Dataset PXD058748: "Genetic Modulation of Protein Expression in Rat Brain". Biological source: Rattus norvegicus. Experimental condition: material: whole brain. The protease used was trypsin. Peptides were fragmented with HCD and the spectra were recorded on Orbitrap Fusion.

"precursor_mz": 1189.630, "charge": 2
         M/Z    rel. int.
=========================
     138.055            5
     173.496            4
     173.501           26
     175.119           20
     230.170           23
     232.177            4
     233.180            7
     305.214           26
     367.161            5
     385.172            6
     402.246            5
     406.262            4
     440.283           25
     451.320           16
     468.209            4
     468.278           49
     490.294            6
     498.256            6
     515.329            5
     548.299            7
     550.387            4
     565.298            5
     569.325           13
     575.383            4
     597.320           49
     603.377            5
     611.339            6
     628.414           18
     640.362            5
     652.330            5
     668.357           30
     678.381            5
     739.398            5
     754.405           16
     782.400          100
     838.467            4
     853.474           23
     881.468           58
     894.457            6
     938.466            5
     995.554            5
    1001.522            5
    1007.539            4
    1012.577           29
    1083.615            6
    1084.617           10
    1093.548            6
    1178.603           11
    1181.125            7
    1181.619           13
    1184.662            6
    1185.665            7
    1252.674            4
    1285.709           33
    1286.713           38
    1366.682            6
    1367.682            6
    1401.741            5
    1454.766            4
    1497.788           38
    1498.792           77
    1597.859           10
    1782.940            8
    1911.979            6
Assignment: [+304.2071]-YEANVPDTTAPGTELLQVR (high)
Modified residues: a TMTpro tag on the N-terminus | Calculated mass: 2377.2450 Da | Share of listed intensity explained: 68% | Measured neutral mass: 2377.245 Da | Stretches of unproven order: P6-D7, P11-E14, Q17-V18
Peak annotations:
- y_1, 175.119
- y_3, 402.246
- y_4, 515.329
- y_5, 628.414
- y_9, 1012.577
- y_10, 1083.615
- y_11, 1184.662
- y_12, 1285.709
- y_14, 1497.788
- b_1, 468.278
- b_2, 597.320
- b_3, 668.357
- b_4, 782.400
- b_5, 881.468
- b_7, 1093.548
- b_10, 1366.682
- y_9-NH3, 995.554
- a_1, 440.283
- a_2, 569.325
- a_3, 640.362
- a_4, 754.405
- a_5, 853.474
- parent-NH3^2+, 1181.125
- PGTE internal, 385.172
- PGTEL internal, 498.256
- PGTELL internal, 611.339
- tag ion, 305.214
- parent-NH3^2+ isotope, 1181.619
- y_11 isotope, 1185.665
- y_12 isotope, 1286.713
- b_10 isotope, 1367.682